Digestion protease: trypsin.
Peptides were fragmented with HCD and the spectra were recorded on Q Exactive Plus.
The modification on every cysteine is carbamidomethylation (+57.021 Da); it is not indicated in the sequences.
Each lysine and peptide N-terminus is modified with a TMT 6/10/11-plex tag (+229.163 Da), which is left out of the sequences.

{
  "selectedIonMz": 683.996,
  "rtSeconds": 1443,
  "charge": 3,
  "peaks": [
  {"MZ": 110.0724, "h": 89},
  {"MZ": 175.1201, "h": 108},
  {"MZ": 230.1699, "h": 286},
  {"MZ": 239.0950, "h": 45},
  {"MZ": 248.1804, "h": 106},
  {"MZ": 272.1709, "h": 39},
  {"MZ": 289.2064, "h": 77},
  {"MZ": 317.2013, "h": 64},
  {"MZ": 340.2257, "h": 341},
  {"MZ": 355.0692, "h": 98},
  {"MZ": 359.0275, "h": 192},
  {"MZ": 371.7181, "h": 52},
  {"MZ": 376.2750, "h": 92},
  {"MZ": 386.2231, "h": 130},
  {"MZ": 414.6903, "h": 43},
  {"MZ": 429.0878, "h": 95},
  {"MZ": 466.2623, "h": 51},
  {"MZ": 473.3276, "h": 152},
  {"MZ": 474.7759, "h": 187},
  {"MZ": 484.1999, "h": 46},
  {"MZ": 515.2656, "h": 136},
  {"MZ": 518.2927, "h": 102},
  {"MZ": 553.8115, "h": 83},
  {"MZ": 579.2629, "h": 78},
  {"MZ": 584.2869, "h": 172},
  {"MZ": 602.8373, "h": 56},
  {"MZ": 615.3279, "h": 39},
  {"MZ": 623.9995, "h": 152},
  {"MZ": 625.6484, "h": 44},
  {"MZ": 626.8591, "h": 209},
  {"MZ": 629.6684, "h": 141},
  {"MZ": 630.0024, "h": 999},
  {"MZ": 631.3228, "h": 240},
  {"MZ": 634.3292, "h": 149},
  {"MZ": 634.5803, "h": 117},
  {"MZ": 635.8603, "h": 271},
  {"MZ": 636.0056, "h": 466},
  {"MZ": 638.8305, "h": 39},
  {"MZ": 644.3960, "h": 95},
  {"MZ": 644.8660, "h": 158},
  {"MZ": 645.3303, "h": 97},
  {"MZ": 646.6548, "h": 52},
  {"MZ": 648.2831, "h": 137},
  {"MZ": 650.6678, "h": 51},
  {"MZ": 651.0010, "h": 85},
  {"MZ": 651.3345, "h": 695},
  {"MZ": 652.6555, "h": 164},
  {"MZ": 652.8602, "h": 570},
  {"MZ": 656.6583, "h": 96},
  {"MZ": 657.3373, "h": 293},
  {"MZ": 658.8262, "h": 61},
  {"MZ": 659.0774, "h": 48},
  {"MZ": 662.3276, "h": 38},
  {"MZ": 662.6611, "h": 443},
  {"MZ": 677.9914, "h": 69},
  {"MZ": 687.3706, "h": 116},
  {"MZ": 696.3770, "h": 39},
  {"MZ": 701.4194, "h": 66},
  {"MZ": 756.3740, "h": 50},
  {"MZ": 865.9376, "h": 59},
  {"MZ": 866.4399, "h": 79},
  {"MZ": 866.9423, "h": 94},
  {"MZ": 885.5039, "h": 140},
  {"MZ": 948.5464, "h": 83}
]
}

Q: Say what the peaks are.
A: 175.12 is y1, 230.17 is cleaved tag, 289.21 is a1, 317.20 is b1, 340.23 is y3^2, 466.26 is y6-17^2, 474.78 is y6^2, 515.27 is b3-64, 518.29 is y7^2, 553.81 is y8^2, 579.26 is b3, 648.28 is b4-98, 651.33 is prec-98^3, 652.86 is y10^2, 662.66 is prec-64^3, 677.99 is prec-18^3, 687.37 is y11-98^2, 948.55 is y6

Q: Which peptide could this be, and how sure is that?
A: SM(+15.99)DS(+79.97)PTASPGDFKR (almost certain)

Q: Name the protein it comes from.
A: Rho GTPase-activating protein 29 (arhgap29, Q6PCS4), residues 610 to 623 (other genes whose proteins hold it: 2).

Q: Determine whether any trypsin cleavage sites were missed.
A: Missed after K13; count 1.

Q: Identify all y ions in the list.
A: y1, y3, y6, y7, y8 and y10.

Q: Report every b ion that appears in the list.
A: b1 and b3.